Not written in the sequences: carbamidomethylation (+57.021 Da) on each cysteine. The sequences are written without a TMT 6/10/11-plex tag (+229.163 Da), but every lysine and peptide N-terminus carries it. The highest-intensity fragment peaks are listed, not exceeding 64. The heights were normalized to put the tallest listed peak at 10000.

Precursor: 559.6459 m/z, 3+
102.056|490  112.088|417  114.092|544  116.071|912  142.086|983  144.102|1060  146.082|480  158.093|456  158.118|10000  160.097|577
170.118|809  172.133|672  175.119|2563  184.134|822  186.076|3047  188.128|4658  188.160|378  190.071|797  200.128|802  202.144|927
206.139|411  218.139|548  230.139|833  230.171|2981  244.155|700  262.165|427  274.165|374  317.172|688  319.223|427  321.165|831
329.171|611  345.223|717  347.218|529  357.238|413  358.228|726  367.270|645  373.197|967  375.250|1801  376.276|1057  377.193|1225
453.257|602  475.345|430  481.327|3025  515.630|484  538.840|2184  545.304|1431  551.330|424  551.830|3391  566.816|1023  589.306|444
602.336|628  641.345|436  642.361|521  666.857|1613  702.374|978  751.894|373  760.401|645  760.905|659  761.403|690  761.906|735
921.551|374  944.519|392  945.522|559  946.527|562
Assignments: cleaved tag (230.171); y(1) (175.119); b(8)++ (666.857); y(5) (545.304); b(6)++ (566.816); b(9)++ (702.374); y(3) (345.223); b(7)++ (602.336); imm. E (102.056); y(1)-NH3 (158.093); b(3) (589.306); imm. R-NH3 (112.088)
Peptide call: TEEAKDAEAVR
Confidence: 90%
Modified residues: only the fixed ones
Error: +0.7 ppm
Matched intensity: 19%
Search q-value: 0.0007
Neutral mass: 1675.916 Da

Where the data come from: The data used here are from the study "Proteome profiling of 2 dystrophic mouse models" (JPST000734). The sample was taken from Mus musculus. The sample: strain: C57BL/6 background; material: tibialis anterior muscle; health: mixed: healthy and Duchenne muscular dystrophy models; multiplexed genotypes: wild type, mdx, mdx52 (3 mice each); fraction: IEF fraction 40. Protein digestion was performed with trypsin. Setup: Q Exactive, HCD.